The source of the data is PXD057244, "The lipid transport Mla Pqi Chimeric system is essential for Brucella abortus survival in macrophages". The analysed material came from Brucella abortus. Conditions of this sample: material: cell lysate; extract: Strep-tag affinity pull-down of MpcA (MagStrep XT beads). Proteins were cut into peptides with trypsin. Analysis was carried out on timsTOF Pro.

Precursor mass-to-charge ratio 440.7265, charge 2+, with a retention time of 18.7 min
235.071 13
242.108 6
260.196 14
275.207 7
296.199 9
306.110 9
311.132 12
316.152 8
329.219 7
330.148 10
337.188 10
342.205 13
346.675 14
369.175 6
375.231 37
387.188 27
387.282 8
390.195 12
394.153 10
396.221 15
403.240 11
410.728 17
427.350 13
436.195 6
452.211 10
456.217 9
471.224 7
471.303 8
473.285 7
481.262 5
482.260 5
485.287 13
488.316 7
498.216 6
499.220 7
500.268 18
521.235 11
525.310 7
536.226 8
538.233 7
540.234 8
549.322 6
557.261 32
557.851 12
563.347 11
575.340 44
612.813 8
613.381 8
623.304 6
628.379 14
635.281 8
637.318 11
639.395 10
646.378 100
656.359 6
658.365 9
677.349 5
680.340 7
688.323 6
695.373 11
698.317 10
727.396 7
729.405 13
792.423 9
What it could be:
- SM(+15.99)ASLDLK | 99%
Modifications: oxidation on M2 | Source protein: Glutamyl-tRNA(Gln) amidotransferase subunit A (gatA, Q577Z3) | Taxon: Brucella abortus
Labelled peaks: b2 = 235.071 | y2 = 260.196 | b3 = 306.110 | int. SLD = 316.152 | int. LDL = 342.205 | y3 = 375.231 | int. ASLD = 387.188 | y4 = 488.316 | b6-CH4SO = 557.261 | y5 = 575.340 | y6 = 646.378